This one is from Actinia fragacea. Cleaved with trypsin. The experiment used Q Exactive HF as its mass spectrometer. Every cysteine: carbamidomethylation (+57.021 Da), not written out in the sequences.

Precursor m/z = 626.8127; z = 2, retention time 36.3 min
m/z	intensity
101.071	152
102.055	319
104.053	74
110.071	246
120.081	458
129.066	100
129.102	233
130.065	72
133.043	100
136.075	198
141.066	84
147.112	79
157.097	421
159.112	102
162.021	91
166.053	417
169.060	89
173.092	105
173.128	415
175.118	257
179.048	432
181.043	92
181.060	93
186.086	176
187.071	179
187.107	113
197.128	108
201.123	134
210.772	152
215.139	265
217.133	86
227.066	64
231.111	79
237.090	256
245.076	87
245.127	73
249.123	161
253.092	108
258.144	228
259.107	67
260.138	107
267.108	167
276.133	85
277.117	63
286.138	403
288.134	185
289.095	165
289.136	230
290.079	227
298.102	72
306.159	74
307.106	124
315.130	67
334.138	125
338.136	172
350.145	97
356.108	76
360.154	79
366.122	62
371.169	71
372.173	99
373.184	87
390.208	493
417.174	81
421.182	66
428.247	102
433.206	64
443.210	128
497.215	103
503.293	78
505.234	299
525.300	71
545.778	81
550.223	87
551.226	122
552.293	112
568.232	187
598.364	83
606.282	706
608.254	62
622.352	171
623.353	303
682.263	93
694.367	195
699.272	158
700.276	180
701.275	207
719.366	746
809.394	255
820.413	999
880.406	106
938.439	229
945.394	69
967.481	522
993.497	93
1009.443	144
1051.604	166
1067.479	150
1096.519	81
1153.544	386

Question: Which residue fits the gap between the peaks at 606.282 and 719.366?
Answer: Subtraction gives 113.084, which matches the residue mass of leucine or isoleucine (L/I) (113.084).

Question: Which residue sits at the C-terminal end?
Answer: Arginine, i.e. R.

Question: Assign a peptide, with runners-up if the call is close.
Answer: {"VGQ[Deamidated]FTLTDSQR": 0.99}

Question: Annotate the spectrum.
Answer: 101.071 is immonium Q; 120.081 is immonium F; 129.102 is a2+; 157.097 is b2+; 175.118 is y1+; 258.144 is a3+; 286.138 is b3+; 334.138 is internal GQ[Deamidated]F; 373.184 is y3-NH3+; 390.208 is y3+; 433.206 is b4+; 505.234 is y4+; 606.282 is y5+; 719.366 is y6+; 820.413 is y7+; 967.481 is y8+; 1096.519 is y9+; 1153.544 is y10+

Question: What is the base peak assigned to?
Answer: m/z 820.413 is identified as y7+, representing the last 7 residues (TLTDSQR), charge 1+.